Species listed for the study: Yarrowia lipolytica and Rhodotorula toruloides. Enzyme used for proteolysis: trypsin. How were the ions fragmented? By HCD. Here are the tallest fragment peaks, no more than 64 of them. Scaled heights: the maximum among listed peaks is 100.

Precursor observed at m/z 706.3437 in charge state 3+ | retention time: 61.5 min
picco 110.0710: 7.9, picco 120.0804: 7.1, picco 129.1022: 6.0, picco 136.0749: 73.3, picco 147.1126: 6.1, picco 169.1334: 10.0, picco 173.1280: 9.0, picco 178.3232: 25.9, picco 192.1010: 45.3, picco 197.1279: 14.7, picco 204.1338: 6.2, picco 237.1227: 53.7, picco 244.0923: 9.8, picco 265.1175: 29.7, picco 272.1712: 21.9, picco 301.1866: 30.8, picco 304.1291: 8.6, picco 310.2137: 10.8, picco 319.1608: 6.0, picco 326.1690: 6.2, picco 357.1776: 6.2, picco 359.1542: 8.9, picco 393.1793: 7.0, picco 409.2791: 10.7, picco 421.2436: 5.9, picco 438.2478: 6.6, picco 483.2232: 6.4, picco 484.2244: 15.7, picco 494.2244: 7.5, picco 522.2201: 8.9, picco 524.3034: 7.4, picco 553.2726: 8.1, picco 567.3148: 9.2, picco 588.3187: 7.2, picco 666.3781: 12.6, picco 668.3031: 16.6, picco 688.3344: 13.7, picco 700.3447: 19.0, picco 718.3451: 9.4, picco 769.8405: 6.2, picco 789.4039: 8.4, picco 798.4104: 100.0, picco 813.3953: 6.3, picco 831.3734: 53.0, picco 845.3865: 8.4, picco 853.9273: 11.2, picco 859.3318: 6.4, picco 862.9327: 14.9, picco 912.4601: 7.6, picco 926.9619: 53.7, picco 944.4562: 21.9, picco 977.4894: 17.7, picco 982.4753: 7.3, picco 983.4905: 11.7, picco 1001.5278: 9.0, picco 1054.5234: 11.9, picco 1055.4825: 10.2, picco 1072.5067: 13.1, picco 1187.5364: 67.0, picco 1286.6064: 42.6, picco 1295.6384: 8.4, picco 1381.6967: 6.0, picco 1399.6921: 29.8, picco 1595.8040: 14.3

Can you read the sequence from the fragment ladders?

Charge 3+ and m/z 706.3437 put the neutral mass of the precursor at 2116.009 Da.

Series: y; read from: C-terminus; start: water plus a proton (19.018):
y1 147.1126: +128.0948 = K
y2 204.1338: +57.0212 = G
y3 301.1866: +97.0528 = P
y4 438.2478: +137.0612 = H
y5 553.2726: +115.0248 = D
y6 668.3031: +115.0305 = D
y7 831.3734: +163.0703 = Y
y8 944.4562: +113.0828 = L/I
y9 1072.5067: +128.0505 = Q
y10 1187.5364: +115.0297 = D
y11 1286.6064: +99.0700 = V
y12 1399.6921: +113.0857 = L/I
y14 1595.8040: +196.1119 = perhaps P + V (order unknown)
From the last y ion up to MH+: 521.21 = an unread stretch

b series, N-terminal residue first, counted from a proton (1.007):
b2 265.1175: +264.1102 = perhaps T + Y (order unknown)
b? 393.1793: +128.0618 = perhaps Q, or A + G (order unknown)
b? 522.2201: +129.0408 = E
b? 718.3451: +196.1250 = perhaps P + V (order unknown)

What the steps support is (264.1102 Da)(128.0618 Da)E(196.1250 Da)LVDQLYDDHPGK; they leave the rest open. Mass does not tell L from I, so L stands for either.

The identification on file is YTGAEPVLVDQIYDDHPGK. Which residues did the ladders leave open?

YT accounts for the 264.1102 gap (calc. 264.111).
GA accounts for the 128.0618 gap (calc. 128.059).
PV accounts for the 196.1250 gap (calc. 196.121).
Its calculated mass is 2116.011 Da, and the precursor gives 2116.009.

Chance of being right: 99%
Peaks accounted for:
y1	147.1126
y2	204.1338
y3	301.1866
y4	438.2478
y5	553.2726
y6	668.3031
y7	831.3734
y8	944.4562
y9	1072.5067
y10	1187.5364
y11	1286.6064
y12	1399.6921
y12++	700.3447
y14	1595.8040
y14++	798.4104
y15++	862.9327
y17++	926.9619
y18++	977.4894
b2	265.1175
b4	393.1793
b5	522.2201
b7	718.3451
y1-H2O	129.1022
y9-NH3	1055.4825
y12-H2O	1381.6967
y14-H2O++	789.4039
y15-H2O++	853.9273
b3-H2O	304.1291
a2	237.1227
a5	494.2244
internal PV-CO	169.1334
internal PV	197.1279
internal DQ	244.0923
internal PVL	310.2137
internal DQI	357.1776
imm. H	110.0710
imm. Y	136.0749